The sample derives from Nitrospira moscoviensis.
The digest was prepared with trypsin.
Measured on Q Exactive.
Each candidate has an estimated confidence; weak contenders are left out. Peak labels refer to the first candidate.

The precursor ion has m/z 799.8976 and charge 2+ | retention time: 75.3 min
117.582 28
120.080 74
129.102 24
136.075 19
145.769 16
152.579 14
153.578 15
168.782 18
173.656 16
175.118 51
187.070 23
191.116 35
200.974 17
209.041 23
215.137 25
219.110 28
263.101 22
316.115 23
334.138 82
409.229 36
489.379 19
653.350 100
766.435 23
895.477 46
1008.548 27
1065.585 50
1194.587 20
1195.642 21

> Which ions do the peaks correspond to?
y1 at 175.118 | y3 at 409.229 | y5 at 653.350 | y6 at 766.435 | y7 at 895.477 | y8 at 1008.548 | y9 at 1065.585 | b2 at 219.110 | b3 at 334.138 | a2 at 191.116 | internal-DA at 187.070 | internal-FD at 263.101 | internal-DAE at 316.115 | immonium F at 120.080

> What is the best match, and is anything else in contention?
  AFDAEGIEIPFPHR | 0.99

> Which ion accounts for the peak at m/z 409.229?
Assignment for m/z 409.229: y3, i.e. the last 3 residues (PHR), charge 1+.

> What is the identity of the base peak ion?
The ion observed at m/z 653.350 is y5. It represents the last 5 residues (PFPHR), charge 1+.